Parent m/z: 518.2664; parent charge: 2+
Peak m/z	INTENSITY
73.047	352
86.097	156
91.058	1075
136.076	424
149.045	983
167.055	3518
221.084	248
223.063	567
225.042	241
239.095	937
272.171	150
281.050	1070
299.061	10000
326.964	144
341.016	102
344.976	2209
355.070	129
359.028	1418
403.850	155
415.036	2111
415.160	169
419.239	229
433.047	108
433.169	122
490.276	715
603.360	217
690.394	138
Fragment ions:
490.276,y4
136.076,Imm-Y
419.239,y3
603.360,y5
415.160,b4-H2O
86.097,Imm-L/I
272.171,y2
690.394,y6
433.169,b4
Matches:
* (-17.03)-QAYSIAFPR (strong)
Error: -0.3 ppm; Explained intensity: 8%; Bonds covered: 5 of 8; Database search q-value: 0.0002; Protein match: Uncharacterized protein (NVIE_015150, A0A060HKG3); Location: 281-289; Residues whose order the peaks leave open: Q1-Y3, P8-R9

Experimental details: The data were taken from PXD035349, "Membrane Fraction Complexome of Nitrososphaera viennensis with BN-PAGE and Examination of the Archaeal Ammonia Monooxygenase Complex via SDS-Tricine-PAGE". Sample source (organism): Nitrososphaera viennensis EN76. Conditions of this sample: strain: EN76; material: membrane fraction; medium: freshwater medium with ammonium chloride and pyruvate; setting: continuous bioreactor culture; extract: n-dodecyl-beta-D-maltoside solubilised membrane proteins, gel bands. Digestion of the proteins employed trypsin. Tandem mass spectra were obtained on Q Exactive HF. Fragments with a clear isotope pattern were recalculated as singly charged ions.